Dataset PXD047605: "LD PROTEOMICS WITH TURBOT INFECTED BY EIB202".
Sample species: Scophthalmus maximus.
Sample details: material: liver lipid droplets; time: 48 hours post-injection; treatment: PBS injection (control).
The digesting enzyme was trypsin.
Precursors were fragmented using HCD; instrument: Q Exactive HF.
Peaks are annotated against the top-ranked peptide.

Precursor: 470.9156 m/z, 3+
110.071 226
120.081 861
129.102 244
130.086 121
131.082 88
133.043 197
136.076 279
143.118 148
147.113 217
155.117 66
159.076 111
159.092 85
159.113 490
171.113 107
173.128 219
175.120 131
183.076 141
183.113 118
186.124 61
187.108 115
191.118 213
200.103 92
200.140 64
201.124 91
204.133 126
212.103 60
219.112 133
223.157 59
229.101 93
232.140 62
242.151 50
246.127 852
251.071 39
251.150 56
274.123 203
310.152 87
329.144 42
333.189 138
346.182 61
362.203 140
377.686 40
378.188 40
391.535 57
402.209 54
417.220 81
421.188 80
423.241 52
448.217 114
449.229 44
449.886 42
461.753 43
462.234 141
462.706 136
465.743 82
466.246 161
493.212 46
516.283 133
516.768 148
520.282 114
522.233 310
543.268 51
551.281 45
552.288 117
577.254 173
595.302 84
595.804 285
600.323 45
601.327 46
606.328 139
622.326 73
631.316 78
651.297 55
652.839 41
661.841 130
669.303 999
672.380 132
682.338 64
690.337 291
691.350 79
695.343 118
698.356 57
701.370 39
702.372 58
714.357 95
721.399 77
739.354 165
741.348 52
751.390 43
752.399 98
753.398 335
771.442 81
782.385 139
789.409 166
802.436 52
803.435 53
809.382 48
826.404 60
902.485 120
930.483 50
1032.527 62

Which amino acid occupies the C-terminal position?
Arginine, symbol R.

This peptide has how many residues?
13 residues long.

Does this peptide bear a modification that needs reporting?
No modification to report.

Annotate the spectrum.
- imm(H), 110.071
- y1, 175.120
- b2-NH3, 183.076
- b2, 200.103
- y3, 333.189
- y4, 448.217
- y9(2+), 520.282
- y5, 577.254
- y11(2+), 606.328
- b6, 622.326
- y12-NH3(2+), 661.841
- y6, 690.337
- b7, 721.399
- y7, 789.409
- y8, 902.485

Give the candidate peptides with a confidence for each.
#1 AQTAHLVLEDGTR: 99%
Probably co-isolated: C[+57.0215]LFC[+57.0215]GTGK/2 at m/z 471.71, with y1 147.113, y2 204.133, b2 274.123, y4 362.203, b3 421.188, y5 522.233, y6 669.303, y7 782.385